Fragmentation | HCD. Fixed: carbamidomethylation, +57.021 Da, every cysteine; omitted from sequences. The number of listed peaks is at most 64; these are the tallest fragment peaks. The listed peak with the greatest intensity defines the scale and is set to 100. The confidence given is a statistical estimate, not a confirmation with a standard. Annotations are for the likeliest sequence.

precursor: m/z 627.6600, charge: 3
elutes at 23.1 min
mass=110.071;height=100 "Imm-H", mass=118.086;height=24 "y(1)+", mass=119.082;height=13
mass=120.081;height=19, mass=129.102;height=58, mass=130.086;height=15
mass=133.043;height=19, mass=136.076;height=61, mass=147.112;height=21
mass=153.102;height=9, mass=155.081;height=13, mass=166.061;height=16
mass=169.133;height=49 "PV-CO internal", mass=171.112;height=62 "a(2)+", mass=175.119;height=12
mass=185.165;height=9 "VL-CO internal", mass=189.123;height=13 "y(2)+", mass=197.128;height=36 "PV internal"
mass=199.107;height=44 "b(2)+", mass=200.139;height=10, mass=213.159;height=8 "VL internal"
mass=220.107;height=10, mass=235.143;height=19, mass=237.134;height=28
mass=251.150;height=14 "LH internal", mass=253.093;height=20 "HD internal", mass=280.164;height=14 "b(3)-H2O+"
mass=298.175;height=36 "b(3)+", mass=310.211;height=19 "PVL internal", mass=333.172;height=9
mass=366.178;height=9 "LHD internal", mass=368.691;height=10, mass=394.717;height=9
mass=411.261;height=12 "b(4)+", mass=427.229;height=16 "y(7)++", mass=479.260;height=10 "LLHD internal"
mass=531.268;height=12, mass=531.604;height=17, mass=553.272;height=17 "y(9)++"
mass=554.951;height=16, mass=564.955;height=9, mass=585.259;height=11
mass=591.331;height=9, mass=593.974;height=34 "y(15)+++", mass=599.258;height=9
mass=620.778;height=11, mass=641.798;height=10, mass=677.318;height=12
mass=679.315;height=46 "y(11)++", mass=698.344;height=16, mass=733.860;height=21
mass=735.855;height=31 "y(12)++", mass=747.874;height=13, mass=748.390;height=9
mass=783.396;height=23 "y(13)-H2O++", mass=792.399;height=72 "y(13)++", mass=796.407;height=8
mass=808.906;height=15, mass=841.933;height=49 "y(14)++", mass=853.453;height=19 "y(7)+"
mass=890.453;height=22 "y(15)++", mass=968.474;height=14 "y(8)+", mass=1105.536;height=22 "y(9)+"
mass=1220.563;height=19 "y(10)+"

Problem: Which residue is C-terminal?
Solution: Residue: valine (V).

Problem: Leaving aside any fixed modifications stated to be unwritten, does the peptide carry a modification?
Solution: Modifications to report: none.

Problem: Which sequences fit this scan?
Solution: TPVLLHDHDERLHEAV (99%)